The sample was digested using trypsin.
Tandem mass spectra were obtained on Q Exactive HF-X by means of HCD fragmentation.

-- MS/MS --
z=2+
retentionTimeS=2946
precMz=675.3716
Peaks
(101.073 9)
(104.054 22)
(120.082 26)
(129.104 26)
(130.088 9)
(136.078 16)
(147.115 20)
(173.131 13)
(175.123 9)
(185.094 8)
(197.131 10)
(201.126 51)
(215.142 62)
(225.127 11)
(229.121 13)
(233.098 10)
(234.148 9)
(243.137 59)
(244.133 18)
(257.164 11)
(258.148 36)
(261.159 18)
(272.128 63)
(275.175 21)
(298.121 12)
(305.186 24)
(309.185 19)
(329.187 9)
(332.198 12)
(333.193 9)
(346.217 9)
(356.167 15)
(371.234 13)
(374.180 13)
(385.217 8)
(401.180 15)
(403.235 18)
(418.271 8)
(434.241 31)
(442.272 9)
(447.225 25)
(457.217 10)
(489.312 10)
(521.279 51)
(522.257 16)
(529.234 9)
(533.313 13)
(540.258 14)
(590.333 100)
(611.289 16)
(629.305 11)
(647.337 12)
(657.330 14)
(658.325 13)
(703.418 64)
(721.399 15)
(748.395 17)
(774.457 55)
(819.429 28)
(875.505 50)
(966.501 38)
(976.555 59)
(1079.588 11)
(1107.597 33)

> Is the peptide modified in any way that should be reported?
Modifications to report: none.

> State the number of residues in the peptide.
Peptide length = 13 residues.

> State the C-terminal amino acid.
R, arginine.

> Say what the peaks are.
y1 = 175.123; y3 = 333.193; y4 = 434.241; y5 = 533.313; y6 = 590.333; y7 = 703.418; y8 = 774.457; y9 = 875.505; y10 = 976.555; y11 = 1107.597; b2 = 243.137; b3 = 374.180; b2-H2O = 225.127; b3-H2O = 356.167; b4-H2O = 457.217; b6-H2O = 629.305; a2 = 215.142; internal-VT-CO = 173.131; internal-VT = 201.126; internal-MT = 233.098; internal-GVT = 258.148; internal-LGVT = 371.234; imm. M = 104.054

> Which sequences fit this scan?
  ELMTTALGVTTGR, strong